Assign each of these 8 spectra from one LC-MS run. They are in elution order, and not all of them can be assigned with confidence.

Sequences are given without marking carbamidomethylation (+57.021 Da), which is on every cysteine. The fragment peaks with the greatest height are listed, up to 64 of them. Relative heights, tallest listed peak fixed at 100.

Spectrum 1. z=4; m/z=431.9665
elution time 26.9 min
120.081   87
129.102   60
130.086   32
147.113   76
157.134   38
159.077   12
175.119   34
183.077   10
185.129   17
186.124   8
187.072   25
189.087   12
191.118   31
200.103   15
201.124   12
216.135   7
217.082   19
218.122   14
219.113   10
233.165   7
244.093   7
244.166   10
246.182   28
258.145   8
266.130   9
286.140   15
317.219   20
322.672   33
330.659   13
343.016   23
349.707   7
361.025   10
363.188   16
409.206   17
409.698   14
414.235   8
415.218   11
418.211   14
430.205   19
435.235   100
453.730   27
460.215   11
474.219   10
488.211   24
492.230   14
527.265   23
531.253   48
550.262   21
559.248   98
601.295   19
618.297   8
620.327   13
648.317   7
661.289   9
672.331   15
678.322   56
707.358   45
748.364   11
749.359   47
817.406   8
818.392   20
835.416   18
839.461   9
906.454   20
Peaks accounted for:
mz,ion
120.08,F immonium
129.10,y1-H2O
130.09,y1-NH3
147.11,y1
159.08,b2
189.09,ES-CO internal
191.12,FA-CO internal
200.10,AQ internal
216.14,SK internal
217.08,ES internal
219.11,FA internal
258.15,y2-H2O
363.19,y3
409.21,y7-H2O 2+
409.70,y7-NH3 2+
418.21,y7 2+
430.21,b4
453.73,y8 2+
474.22,y4-H2O
488.21,SRDE internal
492.23,y4
527.27,y9 2+
531.25,a5
559.25,b5
620.33,y5
672.33,b6
707.36,y6
817.41,y7-H2O
818.39,y7-NH3
835.42,y7
906.45,y8
Candidate sequences: {"ASRDEIFAQSKESEK": 0.99}
Formula: C72H117N21O28
Theoretical neutral mass: 1723.8377 Da
Protein's organism: Homo sapiens
Observed mass: 1723.837 Da
Residues the ladder does not order: A1-S2, R3-D4, S13-E14

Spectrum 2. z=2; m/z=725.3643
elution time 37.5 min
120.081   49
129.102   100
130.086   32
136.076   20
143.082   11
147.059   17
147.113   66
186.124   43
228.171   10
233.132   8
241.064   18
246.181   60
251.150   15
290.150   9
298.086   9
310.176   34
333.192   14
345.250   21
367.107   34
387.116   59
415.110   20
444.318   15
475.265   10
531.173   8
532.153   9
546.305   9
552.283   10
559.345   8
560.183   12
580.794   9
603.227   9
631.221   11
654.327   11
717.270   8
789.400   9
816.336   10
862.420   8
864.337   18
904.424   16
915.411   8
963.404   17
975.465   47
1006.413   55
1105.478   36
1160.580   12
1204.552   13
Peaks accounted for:
mz,ion
120.08,F immonium
129.10,y1-H2O
130.09,y1-NH3
143.08,b2
147.11,y1
186.12,GK internal
228.17,y2-H2O
246.18,y2
290.15,b3
333.19,FGK internal
345.25,y3
444.32,y4
475.27,b5
546.31,b6
552.28,y10 2+
559.35,y5
580.79,y11 2+
654.33,y12 2+
789.40,y7
904.42,y8
975.47,y9
1006.41,b10
1105.48,b11
1160.58,y11
1204.55,b12
Candidate sequences: {"AAFGKADDDDVVVK": 0.99}
Formula: C63H100N16O23
Theoretical neutral mass: 1448.7147 Da
Protein's organism: Homo sapiens
Observed mass: 1448.714 Da
Residues the ladder does not order: none

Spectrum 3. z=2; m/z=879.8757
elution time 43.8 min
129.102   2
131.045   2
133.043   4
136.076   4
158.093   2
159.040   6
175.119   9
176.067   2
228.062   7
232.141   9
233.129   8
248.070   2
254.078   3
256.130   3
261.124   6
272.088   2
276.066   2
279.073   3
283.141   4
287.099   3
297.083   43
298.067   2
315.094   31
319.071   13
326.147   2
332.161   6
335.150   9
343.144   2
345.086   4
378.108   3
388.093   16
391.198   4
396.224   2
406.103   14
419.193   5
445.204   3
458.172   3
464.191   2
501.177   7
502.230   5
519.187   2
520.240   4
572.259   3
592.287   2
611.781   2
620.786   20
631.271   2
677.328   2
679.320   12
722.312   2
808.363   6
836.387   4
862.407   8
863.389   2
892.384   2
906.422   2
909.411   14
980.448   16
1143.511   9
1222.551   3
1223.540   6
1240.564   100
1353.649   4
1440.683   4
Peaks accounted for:
mz,ion
131.05,a1
133.04,C(cam) immonium
136.08,Y immonium
158.09,y1-NH3
159.04,b1
175.12,y1
233.13,PY-CO internal
248.07,CS internal
261.12,PY internal
319.07,b2
332.16,PYA internal
335.15,y2
378.11,a3
388.09,b3-H2O
406.10,b3
464.19,y3
501.18,b4-H2O
519.19,b4
572.26,y9 2+
592.29,y4
611.78,y10-H2O 2+
620.79,y10 2+
677.33,y11 2+
679.32,y5
808.36,y6
892.38,y7-NH3
909.41,y7
980.45,y8
1143.51,y9
1222.55,y10-H2O
1223.54,y10-NH3
1240.56,y10
1353.65,y11
1440.68,y12
Candidate sequences: {"(+43.01)-DCSLPYATESKECR": 0.99}
Formula: C70H111N21O28S2
Theoretical neutral mass: 1757.7349 Da
Protein's organism: Homo sapiens
Observed mass: 1757.737 Da
Residues the ladder does not order: none

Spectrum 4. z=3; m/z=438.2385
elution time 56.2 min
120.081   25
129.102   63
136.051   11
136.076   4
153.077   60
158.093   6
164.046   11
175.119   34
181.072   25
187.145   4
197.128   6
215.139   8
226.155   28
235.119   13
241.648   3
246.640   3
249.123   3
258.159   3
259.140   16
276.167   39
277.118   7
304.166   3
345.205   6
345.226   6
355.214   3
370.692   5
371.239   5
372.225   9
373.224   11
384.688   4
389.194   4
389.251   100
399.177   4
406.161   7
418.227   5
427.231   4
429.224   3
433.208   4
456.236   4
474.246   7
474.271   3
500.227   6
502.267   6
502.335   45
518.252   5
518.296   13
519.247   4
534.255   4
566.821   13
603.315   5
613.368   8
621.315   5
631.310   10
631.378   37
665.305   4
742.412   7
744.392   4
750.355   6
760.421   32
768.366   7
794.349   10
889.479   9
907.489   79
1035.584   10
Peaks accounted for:
mz,ion
120.08,F immonium
153.08,a1
158.09,y1-NH3
175.12,y1
181.07,b1
187.15,LT-CO internal
197.13,LT-H2O internal
215.14,LT internal
226.16,PK internal
249.12,FE-CO internal
258.16,y2-H2O
259.14,y2-NH3
276.17,y2
277.12,FE internal
371.24,y3-H2O
372.23,y3-NH3
373.22,PKF internal
389.19,b3-NH3
389.25,y3
406.16,FEE internal
502.27,PKFE internal
502.34,y4
518.30,y8 2+
519.25,FEEI internal
534.26,KFEE internal
566.82,y9 2+
613.37,y5-H2O
631.31,PKFEE internal
631.38,y5
665.31,b5-NH3
742.41,y6-H2O
744.39,PKFEEI internal
760.42,y6
794.35,b6-NH3
889.48,y7-H2O
907.49,y7
1035.58,y8
Candidate sequences: {"(+43.01)-HPKFEEILTR": 0.99}
Formula: C59H93N17O17
Theoretical neutral mass: 1311.6935 Da
Protein's organism: Homo sapiens
Observed mass: 1311.694 Da
Residues the ladder does not order: none

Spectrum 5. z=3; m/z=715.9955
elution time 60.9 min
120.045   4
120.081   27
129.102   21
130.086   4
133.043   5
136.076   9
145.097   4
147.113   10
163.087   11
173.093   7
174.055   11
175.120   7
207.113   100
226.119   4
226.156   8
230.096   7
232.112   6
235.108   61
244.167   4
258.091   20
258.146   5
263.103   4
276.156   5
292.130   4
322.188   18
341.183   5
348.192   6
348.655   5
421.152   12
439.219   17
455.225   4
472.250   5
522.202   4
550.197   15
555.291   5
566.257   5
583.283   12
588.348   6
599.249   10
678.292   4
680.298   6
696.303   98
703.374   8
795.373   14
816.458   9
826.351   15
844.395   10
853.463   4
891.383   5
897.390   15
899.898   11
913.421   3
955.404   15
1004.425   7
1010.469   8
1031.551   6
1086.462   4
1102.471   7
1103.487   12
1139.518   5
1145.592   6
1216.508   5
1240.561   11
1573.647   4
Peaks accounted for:
mz,ion
120.08,F immonium
129.10,y1-H2O
130.09,y1-NH3
133.04,C(cam) immonium
136.08,Y immonium
147.11,y1
207.11,a2
226.16,PK internal
230.10,PC-CO internal
235.11,b2
258.09,PC internal
258.15,y2-H2O
276.16,y2
341.18,PKD internal
348.19,b3
348.66,y5 2+
421.15,PCY internal
439.22,y3
455.23,PKDN internal
550.20,PCYE internal
583.28,PKDNQ internal
599.25,y4
678.29,y5-H2O
696.30,y5
795.37,y6
891.38,y14-NH3 2+
899.90,y14 2+
955.40,y7
1102.47,y8
1216.51,y9
1573.65,y12
Candidate sequences: {"SFIPKDNQNFCVPCYEK": 0.99}
Formula: C95H140N24O29S2
Theoretical neutral mass: 2144.9659 Da
Protein's organism: Homo sapiens
Observed mass: 2144.965 Da
Residues the ladder does not order: S1-F2, P4-K5, D6-Q8

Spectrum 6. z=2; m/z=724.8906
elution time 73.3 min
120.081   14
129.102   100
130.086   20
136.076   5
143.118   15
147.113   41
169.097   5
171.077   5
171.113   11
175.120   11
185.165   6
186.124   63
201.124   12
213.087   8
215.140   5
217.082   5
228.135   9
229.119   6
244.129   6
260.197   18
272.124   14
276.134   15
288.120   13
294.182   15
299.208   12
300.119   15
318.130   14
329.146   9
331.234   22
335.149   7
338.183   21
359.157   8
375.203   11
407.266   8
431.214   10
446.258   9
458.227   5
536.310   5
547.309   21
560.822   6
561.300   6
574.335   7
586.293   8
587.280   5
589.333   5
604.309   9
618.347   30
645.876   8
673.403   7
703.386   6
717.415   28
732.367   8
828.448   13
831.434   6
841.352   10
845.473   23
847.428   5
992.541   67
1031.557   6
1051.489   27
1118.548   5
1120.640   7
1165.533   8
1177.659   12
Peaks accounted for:
mz,ion
120.08,F immonium
129.10,y1-H2O
130.09,y1-NH3
143.12,LG-CO internal
147.11,y1
171.11,LG internal
186.12,GK internal
217.08,TD internal
228.14,QV internal
244.13,a2
260.20,y2
272.12,b2
276.13,FQ internal
288.12,ATD internal
299.21,LGK internal
329.15,b3
331.23,y3
359.16,ATDA internal
375.20,FQV internal
446.26,y4
547.31,y5
560.82,y10 2+
586.29,b5-H2O
587.28,b5-NH3
589.33,y11 2+
604.31,b5
618.35,y6
645.88,y12 2+
717.42,y7
732.37,b6
828.45,y8-NH3
831.43,b7
845.47,y8
992.54,y9
1118.55,b10
1120.64,y10
1177.66,y11
Candidate sequences: {"(+43.01)-DLGKFQVATDALK": 0.99}
Formula: C64H105N17O21
Theoretical neutral mass: 1447.7671 Da
Protein's organism: Homo sapiens
Observed mass: 1447.767 Da
Residues the ladder does not order: none

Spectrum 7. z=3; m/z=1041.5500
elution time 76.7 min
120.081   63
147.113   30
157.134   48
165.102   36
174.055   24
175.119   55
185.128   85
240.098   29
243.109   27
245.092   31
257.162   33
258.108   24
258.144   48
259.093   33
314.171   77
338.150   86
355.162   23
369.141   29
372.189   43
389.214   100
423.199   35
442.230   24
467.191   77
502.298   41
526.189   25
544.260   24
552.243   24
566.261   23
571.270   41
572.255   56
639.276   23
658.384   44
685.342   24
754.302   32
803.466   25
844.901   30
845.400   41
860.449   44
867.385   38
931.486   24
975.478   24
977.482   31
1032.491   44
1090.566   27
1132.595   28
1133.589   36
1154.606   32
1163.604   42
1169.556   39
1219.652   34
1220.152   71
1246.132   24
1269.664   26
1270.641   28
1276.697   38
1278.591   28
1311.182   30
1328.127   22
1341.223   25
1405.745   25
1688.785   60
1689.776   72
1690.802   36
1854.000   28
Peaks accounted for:
mz,ion
147.11,y1
157.13,a2
185.13,b2
257.16,y2-H2O
258.14,y2-NH3
314.17,b3
372.19,y3-NH3
389.21,y3
442.23,b4
502.30,y4
571.27,b5
803.47,y7
1090.57,y19-NH3 2+
1133.59,y10
1154.61,y20-H2O 2+
1163.60,y20 2+
1220.15,y21 2+
1246.13,b22-NH3 2+
1270.64,y11
1276.70,y22 2+
1311.18,b23 2+
1341.22,y23 2+
Candidate sequences: {"LAEQELIETSERVQLLHSQN(+0.98)TSLINQK": 0.55, "LAEQELIETSERVQ(+0.98)LLHSQNTSLINQK": 0.15, "LAEQELIETSERVQLLHSQ(+0.98)NTSLINQK": 0.15}
Too few site-determining ions to place the modification firmly.
Observed mass: 3121.628 Da

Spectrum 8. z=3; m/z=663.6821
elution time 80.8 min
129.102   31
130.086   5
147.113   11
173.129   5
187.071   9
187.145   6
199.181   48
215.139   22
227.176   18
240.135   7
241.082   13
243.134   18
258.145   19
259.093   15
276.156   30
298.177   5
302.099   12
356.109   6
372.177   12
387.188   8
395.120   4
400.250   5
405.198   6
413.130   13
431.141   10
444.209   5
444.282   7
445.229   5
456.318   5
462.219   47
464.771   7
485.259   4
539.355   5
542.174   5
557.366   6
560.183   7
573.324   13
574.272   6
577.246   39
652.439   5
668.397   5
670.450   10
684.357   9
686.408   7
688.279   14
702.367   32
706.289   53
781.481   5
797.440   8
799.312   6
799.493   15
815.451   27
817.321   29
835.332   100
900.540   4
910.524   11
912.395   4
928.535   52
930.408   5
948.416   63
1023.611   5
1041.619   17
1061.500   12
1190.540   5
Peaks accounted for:
mz,ion
129.10,y1-H2O
130.09,y1-NH3
147.11,y1
187.07,GE internal
187.15,TL-CO internal
199.18,a2
215.14,TL internal
227.18,b2
241.08,EE-H2O internal
243.13,LE internal
258.15,y2-H2O
259.09,EE internal
276.16,y2
302.10,EDG internal
372.18,LEE internal
387.19,y3-H2O
400.25,b7 2+
405.20,y3
431.14,EEDG internal
444.21,y4-H2O
444.28,IKTT internal
445.23,TTLE internal
456.32,b4
462.22,y4
464.77,b8 2+
485.26,LEEL internal
539.36,b5-H2O
557.37,b5
577.25,y5
652.44,b6-H2O
670.45,b6
688.28,y6-H2O
706.29,y6
781.48,b7-H2O
799.49,b7
817.32,y7-H2O
835.33,y7
900.54,a8
910.52,b8-H2O
928.54,b8
930.41,y8-H2O
948.42,y8
1023.61,b9-H2O
1041.62,b9
1061.50,y9
1190.54,y10
Candidate sequences: {"IIKTTLEELLEEDGEEK": 0.99}
Formula: C86H145N19O34
Theoretical neutral mass: 1988.0201 Da
Protein's organism: Homo sapiens
Observed mass: 1988.024 Da
Residues the ladder does not order: K3-T4

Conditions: Organism: Homo sapiens. Recorded for this sample: clinical group: histologically normal; time: fetal; material: heart; extract: basic reversed-phase peptide fractionation; method: basic reversed-phase fractionation, LTQ Orbitrap Elite; fraction: 04. Enzymatic digestion was performed using trypsin. Fragmentation = HCD.